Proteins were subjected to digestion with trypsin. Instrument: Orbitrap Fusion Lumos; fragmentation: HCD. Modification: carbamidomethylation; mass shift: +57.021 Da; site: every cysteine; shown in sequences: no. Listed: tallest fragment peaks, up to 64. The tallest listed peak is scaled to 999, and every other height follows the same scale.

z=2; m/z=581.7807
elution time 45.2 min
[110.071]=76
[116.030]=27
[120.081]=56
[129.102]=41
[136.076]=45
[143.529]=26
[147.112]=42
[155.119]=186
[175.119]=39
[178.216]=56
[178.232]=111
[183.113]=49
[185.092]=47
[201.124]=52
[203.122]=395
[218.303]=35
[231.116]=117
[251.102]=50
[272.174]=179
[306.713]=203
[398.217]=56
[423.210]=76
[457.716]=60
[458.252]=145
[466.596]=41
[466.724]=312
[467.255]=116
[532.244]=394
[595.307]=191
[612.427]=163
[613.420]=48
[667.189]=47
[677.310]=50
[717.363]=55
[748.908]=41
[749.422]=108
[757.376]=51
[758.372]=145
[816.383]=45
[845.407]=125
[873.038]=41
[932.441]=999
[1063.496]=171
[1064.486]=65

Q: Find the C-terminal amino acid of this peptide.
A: R, that is, arginine.

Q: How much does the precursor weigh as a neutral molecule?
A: Neutral mass = 2 × (m/z − 1.00728) = 1161.547 Da.

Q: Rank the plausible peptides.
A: {"VMSSYHWPR": 0.99}

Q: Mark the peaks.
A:
imm(H)	110.071
imm(Y)	136.076
y1	175.119
a2	203.122
b2	231.116
internal SY	251.102
y2	272.174
y6++	423.210
y7-H2O++	457.716
y3	458.252
y7++	466.724
y8++	532.244
y4	595.307
y5	758.372
y6	845.407
y7	932.441
y8	1063.496

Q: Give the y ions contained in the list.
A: y1, y2, y3, y4, y5, y6, y7 and y8.

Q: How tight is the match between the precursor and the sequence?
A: The mass error is +6.8 ppm, as the calculated m/z is 581.7768.

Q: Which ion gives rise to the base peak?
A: m/z 932.441 = y7; the last 7 residues (SSYHWPR), charge 1+.

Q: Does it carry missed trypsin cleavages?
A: None.